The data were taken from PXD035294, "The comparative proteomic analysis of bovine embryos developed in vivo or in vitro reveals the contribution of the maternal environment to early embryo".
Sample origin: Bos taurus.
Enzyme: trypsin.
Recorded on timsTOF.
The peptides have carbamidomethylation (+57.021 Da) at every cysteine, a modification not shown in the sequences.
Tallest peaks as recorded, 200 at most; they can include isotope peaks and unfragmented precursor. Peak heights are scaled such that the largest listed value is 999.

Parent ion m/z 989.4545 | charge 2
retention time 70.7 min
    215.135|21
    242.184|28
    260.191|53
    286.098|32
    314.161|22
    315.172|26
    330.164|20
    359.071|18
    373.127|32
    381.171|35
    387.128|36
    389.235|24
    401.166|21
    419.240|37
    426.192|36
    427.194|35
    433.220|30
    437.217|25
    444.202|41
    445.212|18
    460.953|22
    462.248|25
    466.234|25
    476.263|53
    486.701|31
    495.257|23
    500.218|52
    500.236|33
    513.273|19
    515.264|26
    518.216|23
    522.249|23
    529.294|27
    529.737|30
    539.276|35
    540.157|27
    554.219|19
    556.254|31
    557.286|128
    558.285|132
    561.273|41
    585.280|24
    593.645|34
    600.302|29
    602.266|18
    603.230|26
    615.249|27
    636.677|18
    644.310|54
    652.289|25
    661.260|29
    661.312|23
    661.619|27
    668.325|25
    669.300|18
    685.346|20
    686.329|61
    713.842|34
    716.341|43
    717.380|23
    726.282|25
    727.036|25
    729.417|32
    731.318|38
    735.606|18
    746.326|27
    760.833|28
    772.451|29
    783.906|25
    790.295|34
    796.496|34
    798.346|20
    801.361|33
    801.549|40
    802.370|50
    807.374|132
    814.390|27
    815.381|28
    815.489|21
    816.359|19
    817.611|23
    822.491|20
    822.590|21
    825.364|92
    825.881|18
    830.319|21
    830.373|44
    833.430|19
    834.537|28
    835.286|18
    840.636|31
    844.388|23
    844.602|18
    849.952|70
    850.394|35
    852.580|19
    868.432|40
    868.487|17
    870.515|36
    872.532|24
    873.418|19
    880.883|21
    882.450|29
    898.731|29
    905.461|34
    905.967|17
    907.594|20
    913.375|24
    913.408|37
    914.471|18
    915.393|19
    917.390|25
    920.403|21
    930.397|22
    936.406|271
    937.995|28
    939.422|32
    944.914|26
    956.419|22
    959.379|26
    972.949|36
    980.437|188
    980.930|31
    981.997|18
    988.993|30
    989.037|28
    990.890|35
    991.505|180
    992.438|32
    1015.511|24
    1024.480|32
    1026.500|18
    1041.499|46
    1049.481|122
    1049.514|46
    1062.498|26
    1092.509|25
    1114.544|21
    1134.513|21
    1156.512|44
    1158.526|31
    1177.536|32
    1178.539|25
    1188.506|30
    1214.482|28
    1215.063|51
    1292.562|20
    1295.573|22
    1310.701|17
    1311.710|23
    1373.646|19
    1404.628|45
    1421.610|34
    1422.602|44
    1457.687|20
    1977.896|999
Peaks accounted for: 242.184 (y2-H2O) | 260.191 (y2) | 330.164 (b3) | 389.235 (y3) | 426.192 (b4-H2O) | 444.202 (b4) | 476.263 (y4) | 529.294 (a5) | 539.276 (b5-H2O) | 557.286 (b5) | 668.325 (b6-H2O) | 669.300 (b6-NH3) | 686.329 (b6) | 801.361 (b7) | 807.374 (y7) | 816.359 (y14-NH3²⁺) | 936.406 (y8) | 980.437 (p-H2O²⁺) | 980.930 (p-H2O²⁺ 13C) | 1024.480 (b9-H2O) | 1049.481 (y9) | 1177.536 (y10) | 1178.539 (y10 13C) | 1292.562 (y11) | 1421.610 (y12) | 1422.602 (y12 13C) | 1977.896 (p)
Matches:
* ESLNLEDQIESDESELK, probability 99%
Mass error: -6.0 ppm | Cleavages seen: 11 of 16 | Source protein: Kinetochore protein NUF2 (NUF2, A0AAA9TL37) | Species: Bos taurus | Precursor neutral mass: 1976.894 Da | Residues the ladder does not order: E1-L3, S11-E13, L16-K17